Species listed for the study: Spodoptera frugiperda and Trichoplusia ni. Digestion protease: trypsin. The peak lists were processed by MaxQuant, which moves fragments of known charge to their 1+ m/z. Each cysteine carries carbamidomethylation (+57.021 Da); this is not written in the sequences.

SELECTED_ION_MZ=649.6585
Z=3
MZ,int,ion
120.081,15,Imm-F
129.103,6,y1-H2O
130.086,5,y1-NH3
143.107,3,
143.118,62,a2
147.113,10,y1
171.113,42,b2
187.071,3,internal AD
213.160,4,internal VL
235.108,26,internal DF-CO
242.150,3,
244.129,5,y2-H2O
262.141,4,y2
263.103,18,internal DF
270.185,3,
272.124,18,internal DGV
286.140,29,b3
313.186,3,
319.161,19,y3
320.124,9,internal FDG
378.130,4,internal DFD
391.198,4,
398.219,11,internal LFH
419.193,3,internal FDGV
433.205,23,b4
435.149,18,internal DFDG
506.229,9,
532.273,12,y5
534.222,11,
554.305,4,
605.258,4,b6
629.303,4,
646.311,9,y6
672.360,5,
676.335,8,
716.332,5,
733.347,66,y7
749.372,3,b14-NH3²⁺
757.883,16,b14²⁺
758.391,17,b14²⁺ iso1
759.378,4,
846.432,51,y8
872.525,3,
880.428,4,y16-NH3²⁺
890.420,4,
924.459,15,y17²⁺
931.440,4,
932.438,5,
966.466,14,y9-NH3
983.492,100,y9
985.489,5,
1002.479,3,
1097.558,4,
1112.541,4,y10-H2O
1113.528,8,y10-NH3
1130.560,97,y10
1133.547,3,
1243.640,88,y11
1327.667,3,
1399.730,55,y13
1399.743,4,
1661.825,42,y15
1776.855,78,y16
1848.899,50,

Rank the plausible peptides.
VADFDGVLFHISNVNGDK
How sure: confident

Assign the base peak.
You are looking at y9 at m/z 983.492, which corresponds to the last 9 residues (HISNVNGDK), charge 1+.